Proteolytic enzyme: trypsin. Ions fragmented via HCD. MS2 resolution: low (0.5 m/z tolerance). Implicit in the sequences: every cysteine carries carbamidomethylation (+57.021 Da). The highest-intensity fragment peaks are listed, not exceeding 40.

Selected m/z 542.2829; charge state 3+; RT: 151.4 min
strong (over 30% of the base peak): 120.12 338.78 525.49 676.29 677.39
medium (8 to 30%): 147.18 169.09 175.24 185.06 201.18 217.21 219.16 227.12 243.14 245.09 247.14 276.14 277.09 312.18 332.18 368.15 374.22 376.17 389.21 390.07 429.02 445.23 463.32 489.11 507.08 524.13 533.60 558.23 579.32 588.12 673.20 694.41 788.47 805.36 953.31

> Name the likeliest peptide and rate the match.
VFEISPFEPW[+3.9949]ITR
Reliability: probable

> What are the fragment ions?
175.24  y1
276.14  y2
389.21  y3
579.32  y4
676.29  y5
338.78  y5^2
805.36  y6
525.49  y8^2
247.14  b2
376.17  b3
489.11  b4
673.20  b6
558.23  b5-H2O
219.16  a2
120.12  imm. F
677.39  y5 13C